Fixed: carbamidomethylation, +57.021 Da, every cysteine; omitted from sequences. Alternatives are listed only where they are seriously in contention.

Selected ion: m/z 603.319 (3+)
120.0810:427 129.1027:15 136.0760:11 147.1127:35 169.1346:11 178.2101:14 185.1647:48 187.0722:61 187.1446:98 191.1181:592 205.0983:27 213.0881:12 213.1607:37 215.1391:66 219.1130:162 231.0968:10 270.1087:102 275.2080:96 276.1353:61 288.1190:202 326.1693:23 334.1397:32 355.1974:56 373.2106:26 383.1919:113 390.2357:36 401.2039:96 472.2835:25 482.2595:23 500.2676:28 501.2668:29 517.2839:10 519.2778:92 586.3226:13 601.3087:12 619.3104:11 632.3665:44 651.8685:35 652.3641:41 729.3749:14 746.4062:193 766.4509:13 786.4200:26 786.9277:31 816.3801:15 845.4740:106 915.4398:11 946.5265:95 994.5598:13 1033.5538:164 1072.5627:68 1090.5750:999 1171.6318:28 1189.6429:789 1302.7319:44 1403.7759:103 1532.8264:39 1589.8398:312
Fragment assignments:
y1 +K	147.1127
y2 +K	275.2080
y3 +D	390.2357
y4 +E	519.2778
y5 +I	632.3665
y6 +N	746.4062
y7 +V	845.4740
y8 +T	946.5265
y9 +S	1033.5538
y9++	517.2839
y10 +G	1090.5750
y11 +V	1189.6429
y12 +I	1302.7319
y12++	651.8685
y13 +T	1403.7759
y14 +E	1532.8264
y15 +G	1589.8398
b2 +AF	219.1130
b3 +G	276.1353
b6 +ETI	619.3104
y1-H2O	129.1027
y3-NH3	373.2106
y4-H2O	501.2668
y6-NH3	729.3749
y10-H2O	1072.5627
y11-H2O	1171.6318
y11-H2O++	586.3226
y15-H2O++	786.4200
a2	191.1181
int. IV-CO	185.1647
int. GE	187.0722
int. TI-CO	187.1446
int. FG	205.0983
int. ET-H2O	213.0881
int. IV	213.1607
int. TI	215.1391
int. ET	231.0968
int. GET-H2O	270.1087
int. GET	288.1190
int. FGE	334.1397
int. GETI	401.2039
Imm-F	120.0810
y12++ 13C	652.3641
y15-H2O++ 13C	786.9277
Peptide: AFGETIVGSTVNIEDKK
P(correct): 99%
Modifications: none; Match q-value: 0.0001; Source protein: Pseudouridylate synthase 7 homolog (LOC113495350, A0A7E5VNC8); Observed mass: 1806.935 Da; Order not shown by the fragments: A1-F2

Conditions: Organisms in this study: Spodoptera frugiperda and Trichoplusia ni. Conditions of this sample: strain: High Five; material: cells; extract: tryptic peptides, high pH reversed-phase prefractionated; method: MaxQuant Andromeda peak list, HCD FTMS. The protease here was trypsin. These are deconvoluted peaks, so an ion of higher charge, the precursor included, can appear at its 1+ m/z.